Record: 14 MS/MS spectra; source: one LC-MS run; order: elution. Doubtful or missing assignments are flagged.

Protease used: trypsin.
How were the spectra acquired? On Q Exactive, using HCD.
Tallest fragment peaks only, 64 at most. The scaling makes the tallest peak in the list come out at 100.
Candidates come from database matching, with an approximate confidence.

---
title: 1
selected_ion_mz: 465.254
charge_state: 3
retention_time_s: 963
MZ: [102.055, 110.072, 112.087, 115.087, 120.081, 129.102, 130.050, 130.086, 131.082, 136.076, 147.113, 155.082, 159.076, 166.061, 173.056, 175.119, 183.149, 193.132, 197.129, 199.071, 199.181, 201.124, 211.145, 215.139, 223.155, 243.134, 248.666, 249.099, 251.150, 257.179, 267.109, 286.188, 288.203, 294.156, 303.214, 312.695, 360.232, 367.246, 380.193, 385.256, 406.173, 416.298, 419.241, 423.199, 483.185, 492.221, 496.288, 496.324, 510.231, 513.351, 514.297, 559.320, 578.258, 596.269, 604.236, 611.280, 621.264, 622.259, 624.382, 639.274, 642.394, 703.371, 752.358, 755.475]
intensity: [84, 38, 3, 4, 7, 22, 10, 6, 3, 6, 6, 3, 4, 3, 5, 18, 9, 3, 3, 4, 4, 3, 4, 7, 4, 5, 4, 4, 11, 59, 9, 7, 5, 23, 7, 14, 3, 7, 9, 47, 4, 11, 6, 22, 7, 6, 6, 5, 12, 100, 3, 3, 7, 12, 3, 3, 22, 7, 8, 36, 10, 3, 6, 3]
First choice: [Carbamyl]-LHESELEPIRK
Match probability: 90%
Ions assigned: 102.055 (Imm-E); 110.072 (Imm-H); 112.087 (Imm-R-NH3); 129.102 (a1); 130.086 (y1-NH3); 147.113 (y1); 183.149 (PI-CO internal); 211.145 (PI internal); 215.139 (EL-CO internal); 243.134 (EL internal); 248.666 (y4-NH3++); 249.099 (HE-H2O internal); 257.179 (y4++); 267.109 (HE internal); 286.188 (y2-NH3); 294.156 (b2); 303.214 (y2); 312.695 (y5-H2O++); 367.246 (PIR internal); 416.298 (y3); 423.199 (b3); 483.185 (HESE internal); 492.221 (b4-H2O); 496.288 (EPIR internal); 496.324 (y4-NH3); 510.231 (b4); 513.351 (y4); 611.280 (a5); 621.264 (b5-H2O); 624.382 (y5-H2O); 639.274 (b5); 642.394 (y5); 752.358 (b6); 755.475 (y6)

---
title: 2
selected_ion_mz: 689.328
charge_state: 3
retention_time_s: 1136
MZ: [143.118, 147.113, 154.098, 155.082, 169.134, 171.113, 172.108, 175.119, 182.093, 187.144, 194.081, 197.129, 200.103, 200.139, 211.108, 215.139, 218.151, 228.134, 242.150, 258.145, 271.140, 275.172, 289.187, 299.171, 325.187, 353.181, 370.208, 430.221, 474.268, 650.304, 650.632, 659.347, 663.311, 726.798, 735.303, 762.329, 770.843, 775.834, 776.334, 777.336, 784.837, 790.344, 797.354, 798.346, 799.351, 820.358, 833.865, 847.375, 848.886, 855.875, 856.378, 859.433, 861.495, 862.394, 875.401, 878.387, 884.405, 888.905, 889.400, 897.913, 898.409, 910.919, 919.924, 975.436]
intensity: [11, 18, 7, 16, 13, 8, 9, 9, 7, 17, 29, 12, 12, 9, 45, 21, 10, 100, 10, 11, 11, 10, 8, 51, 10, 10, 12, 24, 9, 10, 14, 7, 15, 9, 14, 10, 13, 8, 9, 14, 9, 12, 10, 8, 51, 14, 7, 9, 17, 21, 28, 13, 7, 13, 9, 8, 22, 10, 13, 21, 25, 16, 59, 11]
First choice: VQAAVGPMTESLGQGQGQAAK with a calcium ion in place of two protons (+37.947 Da) (unlocalised)
Match probability: 90%
Ions assigned: 143.118 (AV-CO internal); 147.113 (y1); 155.082 (GP internal); 171.113 (AV internal); 172.108 (QA-CO internal); 200.103 (QA internal); 200.139 (a2); 211.108 (b2-NH3); 218.151 (y2); 228.134 (b2); 242.150 (AAV internal); 258.145 (SLG internal); 271.140 (QAA internal); 289.187 (y3); 299.171 (b3); 325.187 (AVGP internal); 353.181 (b4-NH3); 370.208 (b4); 474.268 (y5); 659.347 (y7); 762.329 (y15-NH3++); 770.843 (y15++); 790.344 (y16-H2O++); 799.351 (y16++); 848.886 (y17++); 875.401 (y18-H2O++); 884.405 (y18++); 910.919 (y19-H2O++); 919.924 (y19++); 975.436 (y20-NH3++)

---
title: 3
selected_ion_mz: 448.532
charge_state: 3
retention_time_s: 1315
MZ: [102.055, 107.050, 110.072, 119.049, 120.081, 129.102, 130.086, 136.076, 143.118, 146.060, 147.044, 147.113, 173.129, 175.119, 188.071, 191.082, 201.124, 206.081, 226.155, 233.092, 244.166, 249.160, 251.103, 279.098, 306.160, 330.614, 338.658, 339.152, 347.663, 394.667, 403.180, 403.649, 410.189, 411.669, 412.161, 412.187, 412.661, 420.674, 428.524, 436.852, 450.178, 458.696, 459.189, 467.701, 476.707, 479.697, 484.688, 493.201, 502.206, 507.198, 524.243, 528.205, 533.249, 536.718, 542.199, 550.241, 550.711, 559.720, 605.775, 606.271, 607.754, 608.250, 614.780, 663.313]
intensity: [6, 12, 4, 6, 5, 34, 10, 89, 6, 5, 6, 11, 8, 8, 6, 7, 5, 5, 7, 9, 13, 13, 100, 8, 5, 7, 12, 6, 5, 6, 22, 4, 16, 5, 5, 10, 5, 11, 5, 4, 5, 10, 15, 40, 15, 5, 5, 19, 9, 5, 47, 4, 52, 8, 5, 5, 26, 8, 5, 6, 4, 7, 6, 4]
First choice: DYIEELQGNPK with a calcium ion in place of two protons (+37.947 Da); the site is not settled
Match probability: 90%
Ions assigned: 102.055 (Imm-E); 129.102 (y1-H2O); 130.086 (y1-NH3); 136.076 (Imm-Y); 147.113 (y1); 226.155 (y2-H2O); 244.166 (y2); 251.103 (a2); 279.098 (b2); 403.180 (y7-H2O++); 410.189 (y10+++); 412.187 (y7++); 467.701 (y8-H2O++); 476.707 (y8++); 524.243 (y9-H2O++); 533.249 (y9++); 605.775 (y10-H2O++); 606.271 (y10-NH3++); 614.780 (y10++)

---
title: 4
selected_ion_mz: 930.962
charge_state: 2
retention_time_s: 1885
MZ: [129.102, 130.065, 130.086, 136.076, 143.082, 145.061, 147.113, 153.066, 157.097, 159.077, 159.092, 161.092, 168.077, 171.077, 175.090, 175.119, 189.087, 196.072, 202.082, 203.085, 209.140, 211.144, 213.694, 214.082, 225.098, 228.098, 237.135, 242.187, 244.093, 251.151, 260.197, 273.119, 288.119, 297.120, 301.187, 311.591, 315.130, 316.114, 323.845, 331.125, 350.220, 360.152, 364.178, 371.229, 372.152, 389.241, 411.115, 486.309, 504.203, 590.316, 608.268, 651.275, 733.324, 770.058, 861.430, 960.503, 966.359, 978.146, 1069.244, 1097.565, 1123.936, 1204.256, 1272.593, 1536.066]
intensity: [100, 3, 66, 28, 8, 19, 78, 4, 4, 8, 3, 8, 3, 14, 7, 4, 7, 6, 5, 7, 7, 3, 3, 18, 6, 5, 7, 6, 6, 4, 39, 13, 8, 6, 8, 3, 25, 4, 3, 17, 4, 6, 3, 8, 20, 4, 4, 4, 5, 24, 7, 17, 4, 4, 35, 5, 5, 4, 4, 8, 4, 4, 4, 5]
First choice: [Carbamyl]-TSTGNFLHVGVDSNELK
Match probability: 90%
Ions assigned: 129.102 (y1-H2O); 130.086 (y1-NH3); 145.061 (b1); 147.113 (y1); 157.097 (VG internal); 159.077 (TG internal); 161.092 (ST-CO internal); 171.077 (ST-H2O internal); 189.087 (ST internal); 202.082 (SN internal); 209.140 (HV-CO internal); 214.082 (b2-H2O); 237.135 (HV internal); 242.187 (y2-H2O); 244.093 (NE internal); 251.151 (LH internal); 260.197 (y2); 273.119 (TGN internal); 315.130 (b3-H2O); 331.125 (SNE internal); 350.220 (LHV internal); 360.152 (STGN internal); 371.229 (y3-H2O); 372.152 (b4-H2O); 389.241 (y3); 504.203 (b5); 590.316 (y5); 651.275 (b6); 861.430 (y8); 960.503 (y9); 1097.565 (y10)

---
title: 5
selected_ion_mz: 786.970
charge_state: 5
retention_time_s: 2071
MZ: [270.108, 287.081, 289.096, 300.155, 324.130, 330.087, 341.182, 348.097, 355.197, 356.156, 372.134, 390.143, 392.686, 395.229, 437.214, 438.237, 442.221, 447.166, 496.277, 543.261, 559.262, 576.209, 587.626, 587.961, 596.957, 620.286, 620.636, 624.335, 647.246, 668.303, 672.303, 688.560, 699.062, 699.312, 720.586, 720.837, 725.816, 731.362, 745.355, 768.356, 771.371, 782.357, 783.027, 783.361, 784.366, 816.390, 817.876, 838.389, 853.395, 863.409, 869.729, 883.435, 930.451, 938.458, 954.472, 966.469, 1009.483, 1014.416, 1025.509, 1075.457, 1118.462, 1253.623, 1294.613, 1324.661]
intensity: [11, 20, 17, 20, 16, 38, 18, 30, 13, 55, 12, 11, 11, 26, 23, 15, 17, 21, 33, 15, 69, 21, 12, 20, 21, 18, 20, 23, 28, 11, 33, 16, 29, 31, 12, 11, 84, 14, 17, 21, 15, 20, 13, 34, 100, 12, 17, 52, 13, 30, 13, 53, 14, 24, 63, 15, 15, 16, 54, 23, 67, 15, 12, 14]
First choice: [Carbamyl]-GSC[Carbamidomethyl]VEAMKPDPKPDGLSEHYDIHADIAAVC[Carbamidomethyl]QTFTK
Match probability: 85%
Ions assigned: 270.108 (PDG internal); 289.096 (C[Carbamidomethyl]Q internal); 300.155 (VEA internal); 324.130 (HAD internal); 330.087 (b3-H2O); 341.182 (KPD internal); 348.097 (b3); 372.134 (C[Carbamidomethyl]QT-H2O internal); 390.143 (C[Carbamidomethyl]QT internal); 392.686 (y6++); 395.229 (y3); 437.214 (DIHA internal); 438.237 (KPDP internal); 442.221 (y7++); 447.166 (b4); 496.277 (y4); 576.209 (b5); 624.335 (y5); 647.246 (b6); 672.303 (b12++); 720.837 (b13++); 731.362 (y13++); 783.361 (prec-H2O^5); 784.366 (y6); 863.409 (b16++); 869.729 (b23+++); 883.435 (y7); 938.458 (y25+++); 954.472 (y8); 1025.509 (y9); 1118.462 (b10); 1253.623 (y11); 1294.613 (y23++); 1324.661 (y12)

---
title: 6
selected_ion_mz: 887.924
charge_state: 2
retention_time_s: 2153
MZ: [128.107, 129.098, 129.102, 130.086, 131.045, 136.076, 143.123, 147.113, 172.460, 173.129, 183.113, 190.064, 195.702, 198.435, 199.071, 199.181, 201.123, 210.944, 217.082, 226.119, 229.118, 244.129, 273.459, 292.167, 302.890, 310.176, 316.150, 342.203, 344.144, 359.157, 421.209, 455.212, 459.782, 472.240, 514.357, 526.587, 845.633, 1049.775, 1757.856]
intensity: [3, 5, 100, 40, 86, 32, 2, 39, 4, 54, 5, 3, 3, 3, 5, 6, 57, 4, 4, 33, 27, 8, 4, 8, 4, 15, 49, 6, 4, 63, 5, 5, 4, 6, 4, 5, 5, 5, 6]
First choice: [Carbamyl]-SIDLLDDTEYKEYK
Match probability: 40%
Ions assigned: 129.102 (y1-H2O); 130.086 (y1-NH3); 131.045 (b1); 136.076 (Imm-Y); 147.113 (y1); 199.071 (DT-H2O internal); 201.123 (ID-CO internal); 217.082 (DT internal); 226.119 (b2-H2O); 229.118 (ID internal); 244.129 (b2); 292.167 (y2-H2O); 310.176 (y2); 342.203 (IDL internal); 344.144 (LDD internal); 359.157 (b3); 421.209 (y3-H2O); 472.240 (b4)

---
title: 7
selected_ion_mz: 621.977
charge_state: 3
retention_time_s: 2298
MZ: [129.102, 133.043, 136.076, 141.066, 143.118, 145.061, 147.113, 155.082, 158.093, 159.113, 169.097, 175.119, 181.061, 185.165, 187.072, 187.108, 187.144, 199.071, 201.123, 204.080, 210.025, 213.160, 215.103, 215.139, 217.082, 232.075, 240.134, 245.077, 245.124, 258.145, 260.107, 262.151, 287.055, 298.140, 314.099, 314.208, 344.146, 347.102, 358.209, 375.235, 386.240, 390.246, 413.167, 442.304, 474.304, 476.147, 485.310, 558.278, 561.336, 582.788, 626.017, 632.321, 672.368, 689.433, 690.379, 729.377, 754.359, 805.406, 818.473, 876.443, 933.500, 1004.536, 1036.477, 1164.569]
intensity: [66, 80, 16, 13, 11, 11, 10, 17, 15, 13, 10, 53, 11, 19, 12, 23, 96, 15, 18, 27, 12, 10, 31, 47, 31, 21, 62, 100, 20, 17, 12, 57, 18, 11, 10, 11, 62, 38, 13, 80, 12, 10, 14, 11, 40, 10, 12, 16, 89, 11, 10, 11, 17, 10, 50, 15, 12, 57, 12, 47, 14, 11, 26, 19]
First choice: [Carbamyl]-KTLVDEVC[Carbamidomethyl]ADESVLSR
Match probability: 80%
Ions assigned: 133.043 (Imm-C(cam)); 158.093 (y1-NH3); 175.119 (y1); 245.124 (y2-NH3); 262.151 (y2); 314.208 (TLV internal); 344.146 (VDE internal); 347.102 (C[Carbamidomethyl]AD internal); 358.209 (y3-NH3); 375.235 (y3); 386.240 (b3); 474.304 (y4); 476.147 (C[Carbamidomethyl]ADE internal); 485.310 (b4); 561.336 (y5); 672.368 (y6-H2O); 690.379 (y6); 729.377 (b6); 805.406 (y7); 876.443 (y8); 1036.477 (y9)

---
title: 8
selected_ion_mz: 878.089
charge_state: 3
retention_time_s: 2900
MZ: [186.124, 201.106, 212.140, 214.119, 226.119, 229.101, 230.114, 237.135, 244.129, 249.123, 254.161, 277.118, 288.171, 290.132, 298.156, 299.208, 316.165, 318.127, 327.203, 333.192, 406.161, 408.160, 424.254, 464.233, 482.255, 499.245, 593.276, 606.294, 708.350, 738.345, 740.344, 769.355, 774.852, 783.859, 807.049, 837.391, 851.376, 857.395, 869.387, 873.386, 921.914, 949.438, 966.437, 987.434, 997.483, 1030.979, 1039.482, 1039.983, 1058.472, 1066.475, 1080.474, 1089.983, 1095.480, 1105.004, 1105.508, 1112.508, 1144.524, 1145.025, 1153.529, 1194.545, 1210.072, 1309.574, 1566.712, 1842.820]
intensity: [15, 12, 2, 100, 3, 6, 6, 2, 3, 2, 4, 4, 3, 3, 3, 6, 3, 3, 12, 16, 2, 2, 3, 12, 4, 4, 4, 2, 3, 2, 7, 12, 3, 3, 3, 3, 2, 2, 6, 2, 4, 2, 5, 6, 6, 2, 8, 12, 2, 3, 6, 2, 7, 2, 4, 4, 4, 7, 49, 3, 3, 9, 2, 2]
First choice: [Carbamyl]-GLLPMPRPEEEEVDKEFEMWK
Match probability: 85%
Ions assigned: 186.124 (a2); 201.106 (PM-CO internal); 214.119 (b2); 229.101 (PM internal); 244.129 (DK internal); 249.123 (EF-CO internal); 254.161 (PR internal); 277.118 (EF internal); 290.132 (MW-CO internal); 299.208 (a3); 316.165 (y2-NH3); 318.127 (MW internal); 327.203 (b3); 333.192 (y2); 406.161 (EFE internal); 408.160 (FEM internal); 424.254 (b4); 464.233 (y3); 482.255 (PMPR internal); 499.245 (y7++); 593.276 (y4); 606.294 (y9++); 708.350 (PMPRPE internal); 738.345 (PRPEEE internal); 740.344 (y5); 769.355 (y18+++); 807.049 (y19+++); 851.376 (y6-H2O); 869.387 (y6); 997.483 (y7); 1039.482 (y16++); 1039.983 (y16++ iso1); 1095.480 (y8-NH3); 1105.004 (y17++); 1105.508 (y17++ iso1); 1112.508 (y8); 1144.524 (y18-H2O++); 1145.025 (y18-NH3++); 1153.529 (y18++); 1194.545 (y9-NH3); 1210.072 (y19++)

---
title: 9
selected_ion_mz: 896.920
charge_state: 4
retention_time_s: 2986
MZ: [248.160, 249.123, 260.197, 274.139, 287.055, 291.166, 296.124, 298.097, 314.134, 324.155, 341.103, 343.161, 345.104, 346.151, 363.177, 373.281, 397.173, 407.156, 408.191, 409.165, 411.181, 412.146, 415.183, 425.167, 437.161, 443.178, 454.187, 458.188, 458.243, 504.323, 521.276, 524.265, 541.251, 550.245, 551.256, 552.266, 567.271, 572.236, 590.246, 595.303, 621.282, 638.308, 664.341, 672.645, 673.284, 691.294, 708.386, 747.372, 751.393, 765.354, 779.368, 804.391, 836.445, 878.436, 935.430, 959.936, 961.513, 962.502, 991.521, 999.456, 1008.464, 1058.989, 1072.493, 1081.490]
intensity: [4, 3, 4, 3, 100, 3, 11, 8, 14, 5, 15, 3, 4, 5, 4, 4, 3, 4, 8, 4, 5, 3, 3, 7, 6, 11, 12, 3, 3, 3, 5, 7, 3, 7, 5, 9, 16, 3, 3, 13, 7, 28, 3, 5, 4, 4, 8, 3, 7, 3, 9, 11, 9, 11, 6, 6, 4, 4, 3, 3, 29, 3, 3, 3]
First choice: [Carbamyl]-HC[Carbamidomethyl]ILAIQPDTEFTPPELDASSFHMGPELC[Carbamidomethyl]TK
Match probability: 85%
Ions assigned: 248.160 (y2); 296.124 (PDT-H2O internal); 314.134 (PDT internal); 324.155 (PPE internal); 341.103 (b2); 408.191 (y3); 443.178 (PDTE internal); 454.187 (b3); 458.243 (C[Carbamidomethyl]ILA internal); 521.276 (y4); 552.266 (PPELD internal); 567.271 (b4); 590.246 (PDTEF internal); 638.308 (b5); 672.645 (y18+++); 691.294 (PDTEFT internal); 747.372 (y6); 751.393 (b6); 804.391 (y7); 935.430 (y8); 959.936 (y17++); 999.456 (y18-H2O++); 1008.464 (y18++); 1058.989 (y19++); 1072.493 (y9)

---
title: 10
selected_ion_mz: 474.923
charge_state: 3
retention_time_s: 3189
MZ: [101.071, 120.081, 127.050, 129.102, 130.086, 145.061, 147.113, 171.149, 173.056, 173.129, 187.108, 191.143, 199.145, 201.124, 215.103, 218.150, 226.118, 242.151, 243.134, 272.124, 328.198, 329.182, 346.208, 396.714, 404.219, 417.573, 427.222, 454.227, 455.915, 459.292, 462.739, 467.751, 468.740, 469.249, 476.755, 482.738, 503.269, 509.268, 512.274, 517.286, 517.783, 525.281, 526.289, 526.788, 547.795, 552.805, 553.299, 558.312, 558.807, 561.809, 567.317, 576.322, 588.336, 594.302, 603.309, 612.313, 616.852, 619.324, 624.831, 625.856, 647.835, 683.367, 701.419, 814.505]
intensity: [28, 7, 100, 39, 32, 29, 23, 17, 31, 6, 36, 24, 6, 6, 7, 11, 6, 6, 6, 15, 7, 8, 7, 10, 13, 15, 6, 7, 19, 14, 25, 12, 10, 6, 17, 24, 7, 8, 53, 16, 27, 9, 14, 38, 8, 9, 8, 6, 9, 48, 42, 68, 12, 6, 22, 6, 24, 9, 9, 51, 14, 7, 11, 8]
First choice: no confident match

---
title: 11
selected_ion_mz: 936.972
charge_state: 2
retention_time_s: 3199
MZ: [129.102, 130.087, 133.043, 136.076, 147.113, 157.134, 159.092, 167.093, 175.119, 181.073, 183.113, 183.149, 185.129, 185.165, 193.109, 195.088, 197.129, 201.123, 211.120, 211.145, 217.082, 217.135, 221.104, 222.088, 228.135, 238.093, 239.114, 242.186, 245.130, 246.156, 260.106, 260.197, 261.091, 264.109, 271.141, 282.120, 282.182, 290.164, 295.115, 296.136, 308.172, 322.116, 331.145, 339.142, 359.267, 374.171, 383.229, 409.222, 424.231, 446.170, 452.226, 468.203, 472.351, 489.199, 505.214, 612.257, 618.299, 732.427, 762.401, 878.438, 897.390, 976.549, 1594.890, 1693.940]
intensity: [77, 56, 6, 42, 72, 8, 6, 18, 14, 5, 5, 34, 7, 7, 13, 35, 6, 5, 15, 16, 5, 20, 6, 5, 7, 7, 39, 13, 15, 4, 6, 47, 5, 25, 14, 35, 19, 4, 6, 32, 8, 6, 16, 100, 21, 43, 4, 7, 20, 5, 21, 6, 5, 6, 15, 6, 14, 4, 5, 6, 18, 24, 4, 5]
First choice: [Carbamyl]-THGIC[Carbamidomethyl]VADPFEMIVLK
Match probability: 75%
Ions assigned: 129.102 (y1-H2O); 130.087 (y1-NH3); 133.043 (Imm-C(cam)); 147.113 (y1); 242.186 (y2-H2O); 260.197 (y2); 264.109 (b2-H2O); 282.120 (b2); 308.172 (HGI internal); 331.145 (GIC[Carbamidomethyl] internal); 339.142 (b3); 359.267 (y3); 374.171 (PFE internal); 424.231 (a4); 446.170 (C[Carbamidomethyl]VAD internal); 452.226 (b4); 468.203 (HGIC[Carbamidomethyl] internal); 472.351 (y4); 489.199 (DPFE internal); 505.214 (PFEM internal); 612.257 (b5); 618.299 (PFEMI internal); 732.427 (y6); 897.390 (b8); 976.549 (y8)

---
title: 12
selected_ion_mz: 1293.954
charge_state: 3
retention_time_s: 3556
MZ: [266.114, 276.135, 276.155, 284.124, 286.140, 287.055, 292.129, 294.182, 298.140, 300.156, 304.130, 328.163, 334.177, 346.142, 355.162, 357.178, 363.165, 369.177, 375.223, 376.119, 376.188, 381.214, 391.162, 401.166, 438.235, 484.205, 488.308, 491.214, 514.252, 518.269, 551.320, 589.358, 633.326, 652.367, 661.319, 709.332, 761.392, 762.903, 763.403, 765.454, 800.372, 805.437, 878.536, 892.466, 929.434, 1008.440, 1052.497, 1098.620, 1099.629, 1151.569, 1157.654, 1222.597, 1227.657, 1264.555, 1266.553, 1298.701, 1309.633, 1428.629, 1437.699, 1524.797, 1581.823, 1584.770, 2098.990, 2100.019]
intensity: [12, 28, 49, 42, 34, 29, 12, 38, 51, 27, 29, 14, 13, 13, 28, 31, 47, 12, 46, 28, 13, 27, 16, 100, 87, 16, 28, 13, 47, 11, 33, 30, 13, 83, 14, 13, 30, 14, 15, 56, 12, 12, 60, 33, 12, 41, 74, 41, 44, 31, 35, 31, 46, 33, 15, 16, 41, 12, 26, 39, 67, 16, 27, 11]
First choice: VDMEDFEGNKVYAQYSSFSVGPEAEGYLLTLGSFK as its M+2 isotope
Match probability: 90%
Ions assigned: 266.114 (GPE-H2O internal); 284.124 (GPE internal); 292.129 (GSF internal); 294.182 (y2); 298.140 (PEA internal); 334.177 (VYA internal); 346.142 (b3); 355.162 (GPEA internal); 363.165 (YAQ internal); 376.119 (DME internal); 381.214 (y3); 438.235 (y4); 484.205 (PEAEG internal); 551.320 (y5); 652.367 (y6); 762.903 (y14++); 763.403 (y14++ iso1); 765.454 (y7); 878.536 (y8); 1098.620 (y10); 1099.629 (y10 iso1); 1227.657 (y11); 1264.555 (b11); 1298.701 (y12); 1524.797 (y14); 1581.823 (y15)

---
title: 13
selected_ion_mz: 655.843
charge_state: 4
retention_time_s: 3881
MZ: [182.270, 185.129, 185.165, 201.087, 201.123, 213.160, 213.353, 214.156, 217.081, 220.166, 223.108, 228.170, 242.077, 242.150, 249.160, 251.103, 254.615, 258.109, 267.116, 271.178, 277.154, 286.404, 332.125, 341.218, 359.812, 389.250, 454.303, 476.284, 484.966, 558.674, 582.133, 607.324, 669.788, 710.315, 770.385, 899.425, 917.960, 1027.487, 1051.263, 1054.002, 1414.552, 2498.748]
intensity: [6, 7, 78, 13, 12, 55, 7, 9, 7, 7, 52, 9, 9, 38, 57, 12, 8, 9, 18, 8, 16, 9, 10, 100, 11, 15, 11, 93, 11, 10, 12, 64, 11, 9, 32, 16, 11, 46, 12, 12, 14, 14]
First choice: LVQLPTTTDSFLYLGAEYMSTIR as its M+1 isotope
Match probability: 90%
Ions assigned: 185.165 (a2); 201.087 (AE internal); 213.160 (b2); 214.156 (QL-CO internal); 217.081 (TD internal); 242.150 (QL internal); 249.160 (LY-CO internal); 258.109 (GAE internal); 271.178 (y2-NH3); 277.154 (LY internal); 341.218 (b3); 389.250 (y3); 454.303 (b4); 476.284 (y4); 607.324 (y5); 770.385 (y6); 899.425 (y7); 1027.487 (y9)

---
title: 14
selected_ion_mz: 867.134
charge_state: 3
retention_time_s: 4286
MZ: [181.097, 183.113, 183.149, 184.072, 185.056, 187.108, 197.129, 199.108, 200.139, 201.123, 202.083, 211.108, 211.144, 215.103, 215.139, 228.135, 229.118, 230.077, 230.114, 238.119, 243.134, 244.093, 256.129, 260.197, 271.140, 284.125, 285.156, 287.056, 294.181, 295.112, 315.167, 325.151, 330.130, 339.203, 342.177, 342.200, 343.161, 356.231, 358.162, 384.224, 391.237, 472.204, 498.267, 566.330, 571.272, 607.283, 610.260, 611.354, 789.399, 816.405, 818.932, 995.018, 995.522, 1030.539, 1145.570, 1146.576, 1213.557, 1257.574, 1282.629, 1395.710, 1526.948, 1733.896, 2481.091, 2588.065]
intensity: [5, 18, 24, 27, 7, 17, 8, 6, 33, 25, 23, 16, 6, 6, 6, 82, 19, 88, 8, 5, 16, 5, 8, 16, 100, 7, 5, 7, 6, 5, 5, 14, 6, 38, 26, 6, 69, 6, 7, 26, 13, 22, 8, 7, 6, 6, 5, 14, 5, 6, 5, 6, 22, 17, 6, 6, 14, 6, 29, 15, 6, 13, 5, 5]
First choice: [Carbamyl]-INLNLGPTPIQIHDLTYMFLSR
Match probability: 80%
Ions assigned: 238.119 (GPT-H2O internal); 256.129 (GPT internal); 271.140 (b2); 285.156 (NLG internal); 339.203 (PIQ internal); 342.177 (NLN internal); 356.231 (a3); 384.224 (b3); 498.267 (b4); 611.354 (b5); 816.405 (y6); 818.932 (y13++); 995.018 (y17++); 1030.539 (y8); 1145.570 (y9); 1146.576 (y9 iso1); 1282.629 (y10); 1395.710 (y11); 1733.896 (y14)